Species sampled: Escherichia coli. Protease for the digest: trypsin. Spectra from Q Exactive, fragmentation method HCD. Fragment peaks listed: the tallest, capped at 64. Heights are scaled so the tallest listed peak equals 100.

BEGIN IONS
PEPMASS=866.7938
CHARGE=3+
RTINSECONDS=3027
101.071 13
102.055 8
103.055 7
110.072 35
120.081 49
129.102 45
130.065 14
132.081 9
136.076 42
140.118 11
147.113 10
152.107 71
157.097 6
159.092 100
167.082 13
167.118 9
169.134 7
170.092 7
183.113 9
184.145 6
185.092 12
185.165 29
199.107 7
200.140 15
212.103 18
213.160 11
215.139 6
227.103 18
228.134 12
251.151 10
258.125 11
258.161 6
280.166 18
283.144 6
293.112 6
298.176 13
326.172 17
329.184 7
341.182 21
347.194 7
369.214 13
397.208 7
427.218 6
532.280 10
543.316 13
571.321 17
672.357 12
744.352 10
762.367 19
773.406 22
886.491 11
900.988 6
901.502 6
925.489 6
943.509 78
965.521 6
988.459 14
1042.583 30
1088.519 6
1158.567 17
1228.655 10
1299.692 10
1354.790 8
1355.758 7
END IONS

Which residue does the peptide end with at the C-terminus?
Lysine (K)

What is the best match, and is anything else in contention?
VIPSIAYTEPEVAWVGLTEK(cr)EAK
Chance of being right: 99%

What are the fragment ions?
{"147.113": "y1+", "347.194": "y3+", "543.316": "y4+", "672.357": "y5+", "773.406": "y6+", "886.491": "y7+", "943.509": "y8+", "1042.583": "y9+", "1228.655": "y10+", "213.160": "b2+", "1299.692": "b12+", "129.102": "y1-H2O+", "200.140": "y2-H2O+", "329.184": "y3-H2O+", "925.489": "y8-H2O+", "185.165": "a2+", "280.166": "internal IPS-H2O", "298.176": "internal IPS", "326.172": "internal PEV", "369.214": "internal PSIA", "397.208": "internal K(cr)EA", "427.218": "internal TEK(cr)", "532.280": "internal PSIAY", "102.055": "Imm-E", "136.076": "Imm-Y", "159.092": "Imm-W"}

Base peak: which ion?
That peak, m/z 159.092, is Imm-W: the immonium ion of tryptophan.